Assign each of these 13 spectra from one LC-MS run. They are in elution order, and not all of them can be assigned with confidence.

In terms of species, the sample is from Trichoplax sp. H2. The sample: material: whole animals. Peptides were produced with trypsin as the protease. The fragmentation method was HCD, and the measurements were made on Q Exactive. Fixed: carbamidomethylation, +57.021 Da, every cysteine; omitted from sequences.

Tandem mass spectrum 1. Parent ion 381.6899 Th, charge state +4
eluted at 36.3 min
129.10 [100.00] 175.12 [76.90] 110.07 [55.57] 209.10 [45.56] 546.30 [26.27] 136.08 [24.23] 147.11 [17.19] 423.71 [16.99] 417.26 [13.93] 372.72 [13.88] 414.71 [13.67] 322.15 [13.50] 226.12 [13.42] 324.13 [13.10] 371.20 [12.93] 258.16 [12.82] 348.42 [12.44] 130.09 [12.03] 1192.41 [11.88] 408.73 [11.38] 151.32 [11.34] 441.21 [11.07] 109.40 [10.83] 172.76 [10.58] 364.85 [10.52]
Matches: {"AHDKGHVTINEM(+15.99)R": "75%"}
Interpreted peaks: y_1 = 175.12 | immonium H = 110.07 | b_2 = 209.10 | b_8^2 = 423.71 | b_8-H2O^2 = 414.71 | y_2 = 322.15 | b_3 = 324.13 | y_2-CH4SO = 258.16

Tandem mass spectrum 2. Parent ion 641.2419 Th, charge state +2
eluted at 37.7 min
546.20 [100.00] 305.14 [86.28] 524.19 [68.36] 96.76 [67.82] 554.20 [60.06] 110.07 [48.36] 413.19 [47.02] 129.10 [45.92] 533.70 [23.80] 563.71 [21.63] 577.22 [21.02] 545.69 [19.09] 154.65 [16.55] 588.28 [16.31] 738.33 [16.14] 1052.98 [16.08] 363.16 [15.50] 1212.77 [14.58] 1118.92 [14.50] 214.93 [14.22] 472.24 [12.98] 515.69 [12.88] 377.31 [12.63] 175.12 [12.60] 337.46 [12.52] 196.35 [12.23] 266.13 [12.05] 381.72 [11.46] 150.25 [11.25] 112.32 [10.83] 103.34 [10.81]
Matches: unidentified

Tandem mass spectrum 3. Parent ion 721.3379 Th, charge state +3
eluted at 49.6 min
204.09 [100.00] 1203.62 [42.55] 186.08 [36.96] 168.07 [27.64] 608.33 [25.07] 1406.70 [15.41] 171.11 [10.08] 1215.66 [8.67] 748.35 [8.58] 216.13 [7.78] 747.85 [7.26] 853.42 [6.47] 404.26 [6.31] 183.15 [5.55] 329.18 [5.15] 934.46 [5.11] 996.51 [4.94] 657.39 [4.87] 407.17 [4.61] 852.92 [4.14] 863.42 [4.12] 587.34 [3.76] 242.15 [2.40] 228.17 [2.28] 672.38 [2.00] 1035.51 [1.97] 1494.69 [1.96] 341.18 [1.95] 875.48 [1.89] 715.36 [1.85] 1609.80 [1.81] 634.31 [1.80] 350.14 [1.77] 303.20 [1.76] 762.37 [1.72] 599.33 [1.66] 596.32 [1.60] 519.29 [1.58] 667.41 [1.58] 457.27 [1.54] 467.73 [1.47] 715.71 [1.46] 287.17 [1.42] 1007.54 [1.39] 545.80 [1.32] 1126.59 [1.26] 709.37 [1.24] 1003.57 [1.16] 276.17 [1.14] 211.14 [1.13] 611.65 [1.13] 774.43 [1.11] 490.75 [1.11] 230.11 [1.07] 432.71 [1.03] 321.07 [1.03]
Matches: not identified
Seems to contain ions of: VKPDKTGVVTDGVK, 2+, precursor 721.91. Ions: b_2 = 228.17 | y_3 = 303.20 | y_8 = 774.43 | y_9 = 875.48 | y_10 = 1003.57 | y_12 = 1215.66

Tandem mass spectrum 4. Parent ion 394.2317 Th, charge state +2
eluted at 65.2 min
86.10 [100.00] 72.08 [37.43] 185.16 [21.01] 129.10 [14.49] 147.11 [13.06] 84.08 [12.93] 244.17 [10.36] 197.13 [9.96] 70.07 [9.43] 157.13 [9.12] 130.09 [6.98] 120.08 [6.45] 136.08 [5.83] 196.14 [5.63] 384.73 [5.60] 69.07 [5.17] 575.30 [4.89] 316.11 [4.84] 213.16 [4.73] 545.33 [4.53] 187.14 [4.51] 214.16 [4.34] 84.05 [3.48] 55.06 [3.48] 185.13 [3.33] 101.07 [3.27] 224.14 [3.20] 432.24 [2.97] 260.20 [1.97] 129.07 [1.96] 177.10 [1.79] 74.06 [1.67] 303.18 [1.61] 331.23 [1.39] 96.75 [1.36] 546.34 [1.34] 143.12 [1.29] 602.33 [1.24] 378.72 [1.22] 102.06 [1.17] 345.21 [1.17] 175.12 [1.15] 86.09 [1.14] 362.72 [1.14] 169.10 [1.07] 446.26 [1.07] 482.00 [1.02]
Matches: {"IVEDAIK": "75%"}
Interpreted peaks: immonium L/I = 86.10 | immonium V = 72.08 | a_2 = 185.16 | y_1-H2O = 129.10 | y_1 = 147.11 | immonium K-NH3 = 84.08 | internal AI-CO = 157.13 | y_1-NH3 = 130.09 | y_5 = 575.30 | internal EDA = 316.11 | b_2 = 213.16 | immonium E-H2O = 84.05 | internal AI = 185.13 | y_2 = 260.20 | y_3 = 331.23 | immonium E = 102.06 | y_4 = 446.26

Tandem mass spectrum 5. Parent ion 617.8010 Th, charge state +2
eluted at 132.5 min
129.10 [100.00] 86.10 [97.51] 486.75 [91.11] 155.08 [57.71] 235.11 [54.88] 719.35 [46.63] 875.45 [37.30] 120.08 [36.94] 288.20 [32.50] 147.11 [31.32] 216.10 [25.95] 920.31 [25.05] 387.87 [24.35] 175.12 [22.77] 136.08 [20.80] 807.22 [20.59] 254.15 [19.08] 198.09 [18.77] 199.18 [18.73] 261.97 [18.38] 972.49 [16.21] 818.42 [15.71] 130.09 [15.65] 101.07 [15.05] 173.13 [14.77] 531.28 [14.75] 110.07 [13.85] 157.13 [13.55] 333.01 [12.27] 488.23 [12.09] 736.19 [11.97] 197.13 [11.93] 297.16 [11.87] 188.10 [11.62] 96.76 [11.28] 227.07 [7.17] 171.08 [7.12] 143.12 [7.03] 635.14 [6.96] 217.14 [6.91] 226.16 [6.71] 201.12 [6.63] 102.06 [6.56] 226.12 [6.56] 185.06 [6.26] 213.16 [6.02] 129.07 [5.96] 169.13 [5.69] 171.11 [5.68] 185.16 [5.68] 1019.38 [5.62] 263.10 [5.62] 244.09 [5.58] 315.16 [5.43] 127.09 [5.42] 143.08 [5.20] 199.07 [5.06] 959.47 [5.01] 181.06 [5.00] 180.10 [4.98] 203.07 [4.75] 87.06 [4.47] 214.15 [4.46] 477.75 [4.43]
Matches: unknown

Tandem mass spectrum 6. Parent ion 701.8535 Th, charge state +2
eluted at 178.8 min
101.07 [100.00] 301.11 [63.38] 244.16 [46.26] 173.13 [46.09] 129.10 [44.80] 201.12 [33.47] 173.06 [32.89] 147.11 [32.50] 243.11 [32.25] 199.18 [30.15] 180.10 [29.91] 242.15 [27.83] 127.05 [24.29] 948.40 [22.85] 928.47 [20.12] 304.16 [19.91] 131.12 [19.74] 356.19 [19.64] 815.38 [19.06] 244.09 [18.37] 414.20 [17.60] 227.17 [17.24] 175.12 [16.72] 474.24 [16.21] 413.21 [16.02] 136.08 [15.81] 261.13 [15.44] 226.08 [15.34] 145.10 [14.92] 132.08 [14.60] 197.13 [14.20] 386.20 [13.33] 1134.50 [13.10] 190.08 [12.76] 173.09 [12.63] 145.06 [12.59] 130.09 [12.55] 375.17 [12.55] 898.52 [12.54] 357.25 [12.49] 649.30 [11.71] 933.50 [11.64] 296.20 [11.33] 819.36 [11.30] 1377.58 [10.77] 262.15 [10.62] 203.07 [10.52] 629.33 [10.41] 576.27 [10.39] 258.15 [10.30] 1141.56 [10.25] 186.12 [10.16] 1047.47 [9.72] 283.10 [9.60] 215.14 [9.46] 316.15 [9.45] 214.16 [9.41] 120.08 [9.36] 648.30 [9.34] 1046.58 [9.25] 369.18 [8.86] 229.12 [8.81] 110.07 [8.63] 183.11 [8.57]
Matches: {"SDNSTIDDVVLPK": "75%"}
Interpreted peaks: y_2 = 244.16 | y_1-H2O = 129.10 | y_1 = 147.11 | y_1-NH3 = 130.09 | y_8 = 898.52 | y_3 = 357.25 | b_2 = 203.07

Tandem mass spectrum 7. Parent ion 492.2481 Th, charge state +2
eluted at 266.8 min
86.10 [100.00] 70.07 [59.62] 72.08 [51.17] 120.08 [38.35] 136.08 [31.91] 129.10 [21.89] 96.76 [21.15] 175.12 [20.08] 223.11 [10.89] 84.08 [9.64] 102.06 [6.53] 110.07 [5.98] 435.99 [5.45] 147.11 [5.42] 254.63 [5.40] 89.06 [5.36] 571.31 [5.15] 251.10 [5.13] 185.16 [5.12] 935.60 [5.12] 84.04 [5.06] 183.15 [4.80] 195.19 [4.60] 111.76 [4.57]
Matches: not identified

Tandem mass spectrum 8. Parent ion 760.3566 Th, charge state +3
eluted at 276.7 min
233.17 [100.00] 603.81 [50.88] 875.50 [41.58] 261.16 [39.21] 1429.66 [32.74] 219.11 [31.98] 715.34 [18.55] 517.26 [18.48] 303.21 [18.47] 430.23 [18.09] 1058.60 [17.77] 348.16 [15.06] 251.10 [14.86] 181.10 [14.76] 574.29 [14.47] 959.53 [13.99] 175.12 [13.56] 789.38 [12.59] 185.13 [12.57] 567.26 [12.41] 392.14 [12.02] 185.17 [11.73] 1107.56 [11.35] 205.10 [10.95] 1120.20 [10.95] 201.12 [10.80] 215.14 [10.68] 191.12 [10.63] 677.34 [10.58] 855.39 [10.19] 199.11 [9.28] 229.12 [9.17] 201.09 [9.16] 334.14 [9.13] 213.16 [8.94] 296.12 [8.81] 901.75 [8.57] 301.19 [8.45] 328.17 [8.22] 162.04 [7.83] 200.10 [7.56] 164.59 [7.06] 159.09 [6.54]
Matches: no reliable match

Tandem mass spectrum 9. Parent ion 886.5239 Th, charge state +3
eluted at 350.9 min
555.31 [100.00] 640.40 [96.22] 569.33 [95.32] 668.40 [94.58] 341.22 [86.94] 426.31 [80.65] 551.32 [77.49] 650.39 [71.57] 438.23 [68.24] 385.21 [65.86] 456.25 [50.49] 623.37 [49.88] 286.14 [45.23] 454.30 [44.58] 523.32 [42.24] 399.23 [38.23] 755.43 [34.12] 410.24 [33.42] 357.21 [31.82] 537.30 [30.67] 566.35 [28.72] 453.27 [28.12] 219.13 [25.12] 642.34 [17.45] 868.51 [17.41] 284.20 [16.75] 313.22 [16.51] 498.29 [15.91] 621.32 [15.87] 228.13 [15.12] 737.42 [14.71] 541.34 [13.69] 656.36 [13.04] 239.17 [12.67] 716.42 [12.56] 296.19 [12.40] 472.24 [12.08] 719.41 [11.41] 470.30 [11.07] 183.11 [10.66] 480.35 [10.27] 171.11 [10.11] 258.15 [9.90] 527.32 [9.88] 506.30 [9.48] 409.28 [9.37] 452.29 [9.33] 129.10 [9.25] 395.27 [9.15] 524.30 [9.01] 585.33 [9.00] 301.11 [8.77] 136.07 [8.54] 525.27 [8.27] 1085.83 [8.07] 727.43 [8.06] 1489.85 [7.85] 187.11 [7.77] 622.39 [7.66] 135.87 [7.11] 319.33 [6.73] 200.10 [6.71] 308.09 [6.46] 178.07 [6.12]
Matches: {"INLDKIKPNRPRPRWNVTVVNK": "45%"}
Interpreted peaks: b_3 = 341.22 | b_4-H2O = 438.23 | b_4 = 456.25 | y_7-H2O = 755.43 | b_8-NH3^2 = 453.27 | y_14^2 = 868.51 | a_3 = 313.22 | b_2 = 228.13 | y_1-H2O = 129.10

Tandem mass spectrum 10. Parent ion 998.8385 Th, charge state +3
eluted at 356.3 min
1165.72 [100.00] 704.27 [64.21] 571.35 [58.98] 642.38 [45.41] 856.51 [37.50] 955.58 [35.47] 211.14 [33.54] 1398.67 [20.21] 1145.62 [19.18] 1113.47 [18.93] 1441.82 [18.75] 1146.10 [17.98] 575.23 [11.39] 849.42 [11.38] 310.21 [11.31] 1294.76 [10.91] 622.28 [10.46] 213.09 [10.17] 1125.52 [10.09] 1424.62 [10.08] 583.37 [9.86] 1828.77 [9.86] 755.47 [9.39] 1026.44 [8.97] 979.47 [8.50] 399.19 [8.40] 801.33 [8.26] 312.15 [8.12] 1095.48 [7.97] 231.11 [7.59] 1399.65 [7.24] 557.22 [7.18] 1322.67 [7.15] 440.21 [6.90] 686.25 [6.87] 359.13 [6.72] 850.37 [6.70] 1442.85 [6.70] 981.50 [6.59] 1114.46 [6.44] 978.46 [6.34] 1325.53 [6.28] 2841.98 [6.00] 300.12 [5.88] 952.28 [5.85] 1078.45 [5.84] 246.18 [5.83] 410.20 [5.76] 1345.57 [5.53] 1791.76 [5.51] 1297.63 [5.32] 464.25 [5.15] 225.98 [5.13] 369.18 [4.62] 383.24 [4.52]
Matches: no reliable match

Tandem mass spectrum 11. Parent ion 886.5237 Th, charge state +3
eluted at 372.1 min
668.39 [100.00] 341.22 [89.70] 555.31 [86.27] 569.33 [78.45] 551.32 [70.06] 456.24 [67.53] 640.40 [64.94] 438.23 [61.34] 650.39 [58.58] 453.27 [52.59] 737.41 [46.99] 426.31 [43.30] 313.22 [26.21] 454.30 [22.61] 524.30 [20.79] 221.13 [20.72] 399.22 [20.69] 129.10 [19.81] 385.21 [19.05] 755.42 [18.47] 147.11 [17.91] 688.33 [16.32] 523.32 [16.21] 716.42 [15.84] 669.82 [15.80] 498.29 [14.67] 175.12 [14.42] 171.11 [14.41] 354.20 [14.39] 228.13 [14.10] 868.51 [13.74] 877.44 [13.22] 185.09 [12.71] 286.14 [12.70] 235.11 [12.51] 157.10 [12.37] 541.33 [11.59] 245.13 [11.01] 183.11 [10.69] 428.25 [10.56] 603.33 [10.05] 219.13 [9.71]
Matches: {"INLDKIKPNRPRPRWNVTVVNK": "60%"}
Interpreted peaks: b_3 = 341.22 | b_4 = 456.24 | b_4-H2O = 438.23 | a_3 = 313.22 | internal NRPR = 524.30 | y_1-H2O = 129.10 | y_1 = 147.11 | b_2 = 228.13 | a_4 = 428.25

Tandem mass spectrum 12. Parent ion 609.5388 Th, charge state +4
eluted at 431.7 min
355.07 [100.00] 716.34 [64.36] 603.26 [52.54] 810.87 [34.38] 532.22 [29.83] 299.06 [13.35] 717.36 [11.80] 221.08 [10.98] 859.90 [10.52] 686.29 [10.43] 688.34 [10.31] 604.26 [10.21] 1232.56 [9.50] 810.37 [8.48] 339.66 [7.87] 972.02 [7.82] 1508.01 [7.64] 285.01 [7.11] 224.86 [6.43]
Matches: unknown

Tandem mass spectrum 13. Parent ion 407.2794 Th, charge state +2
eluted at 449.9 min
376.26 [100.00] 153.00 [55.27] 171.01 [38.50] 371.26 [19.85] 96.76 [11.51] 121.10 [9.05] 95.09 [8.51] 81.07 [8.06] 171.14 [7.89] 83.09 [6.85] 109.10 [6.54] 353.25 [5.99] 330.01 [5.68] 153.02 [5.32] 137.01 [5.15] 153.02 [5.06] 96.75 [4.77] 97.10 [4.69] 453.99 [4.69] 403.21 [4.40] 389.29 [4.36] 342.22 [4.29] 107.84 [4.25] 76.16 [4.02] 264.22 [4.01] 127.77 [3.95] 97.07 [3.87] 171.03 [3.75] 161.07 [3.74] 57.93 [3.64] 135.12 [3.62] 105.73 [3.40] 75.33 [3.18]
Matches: no confident match